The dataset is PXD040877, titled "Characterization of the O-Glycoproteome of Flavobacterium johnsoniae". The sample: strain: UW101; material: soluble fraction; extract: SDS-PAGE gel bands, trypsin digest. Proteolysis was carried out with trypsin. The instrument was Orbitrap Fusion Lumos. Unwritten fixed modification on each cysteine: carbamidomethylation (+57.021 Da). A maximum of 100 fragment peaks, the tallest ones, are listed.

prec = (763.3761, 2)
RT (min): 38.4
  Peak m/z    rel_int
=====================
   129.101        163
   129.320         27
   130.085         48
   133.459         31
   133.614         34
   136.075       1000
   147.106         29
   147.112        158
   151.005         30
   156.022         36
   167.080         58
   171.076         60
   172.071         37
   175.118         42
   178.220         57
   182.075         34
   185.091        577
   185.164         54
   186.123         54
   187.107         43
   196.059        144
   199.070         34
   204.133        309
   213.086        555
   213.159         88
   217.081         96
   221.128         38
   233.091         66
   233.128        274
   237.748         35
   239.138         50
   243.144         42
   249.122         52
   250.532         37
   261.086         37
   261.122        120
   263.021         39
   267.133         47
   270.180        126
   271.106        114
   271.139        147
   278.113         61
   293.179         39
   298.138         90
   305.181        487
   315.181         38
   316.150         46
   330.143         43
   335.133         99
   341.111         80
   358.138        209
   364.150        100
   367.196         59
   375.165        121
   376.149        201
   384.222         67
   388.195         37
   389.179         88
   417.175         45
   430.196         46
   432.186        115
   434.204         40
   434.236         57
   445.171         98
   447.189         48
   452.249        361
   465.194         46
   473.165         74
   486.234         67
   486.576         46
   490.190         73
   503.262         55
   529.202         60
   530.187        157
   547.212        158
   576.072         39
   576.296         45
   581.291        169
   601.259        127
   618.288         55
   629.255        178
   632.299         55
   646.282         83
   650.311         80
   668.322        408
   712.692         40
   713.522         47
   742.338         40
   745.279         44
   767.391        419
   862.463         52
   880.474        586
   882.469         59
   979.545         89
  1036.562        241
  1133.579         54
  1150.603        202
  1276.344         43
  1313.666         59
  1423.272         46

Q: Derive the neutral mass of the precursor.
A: (m/z − 1.00728) × 2 = 1524.738 Da.

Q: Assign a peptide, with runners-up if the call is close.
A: DPYNGVIVSEFTGK
Confidence in the match: secure
Runners-up: none

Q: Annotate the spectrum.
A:
* 129.101 = y(1)-H2O
* 130.085 = y(1)-NH3
* 136.075 = imm Y
* 147.112 = y(1)
* 172.071 = NG internal
* 185.091 = a(2)
* 185.164 = VI-CO internal
* 186.123 = y(2)-H2O
* 187.107 = y(2)-NH3
* 199.070 = SE-H2O internal
* 204.133 = y(2)
* 213.086 = b(2)
* 213.159 = VI internal
* 217.081 = SE internal
* 221.128 = FT-CO internal
* 233.128 = PY-CO internal
* 249.122 = FT internal
* 261.122 = PY internal
* 270.180 = GVI internal
* 271.139 = NGV internal
* 278.113 = YN internal
* 298.138 = VSE-H2O internal
* 305.181 = y(3)
* 316.150 = VSE internal
* 335.133 = YNG internal
* 358.138 = b(3)-H2O
* 364.150 = SEF internal
* 375.165 = PYN internal
* 376.149 = b(3)
* 384.222 = NGVI internal
* 432.186 = PYNG internal
* 434.204 = YNGV internal
* 434.236 = y(4)-H2O
* 452.249 = y(4)
* 465.194 = SEFT internal
* 473.165 = b(4)-NH3
* 490.190 = b(4)
* 529.202 = b(5)-H2O
* 530.187 = b(5)-NH3
* 547.212 = b(5)
* 581.291 = y(5)
* 618.288 = a(6)
* 629.255 = b(6)-NH3
* 646.282 = b(6)
* 650.311 = y(6)-H2O
* 668.322 = y(6)
* 742.338 = b(7)-NH3
* 767.391 = y(7)
* 862.463 = y(8)-H2O
* 880.474 = y(8)
* 979.545 = y(9)
* 1036.562 = y(10)
* 1133.579 = y(11)-NH3
* 1150.603 = y(11)
* 1313.666 = y(12)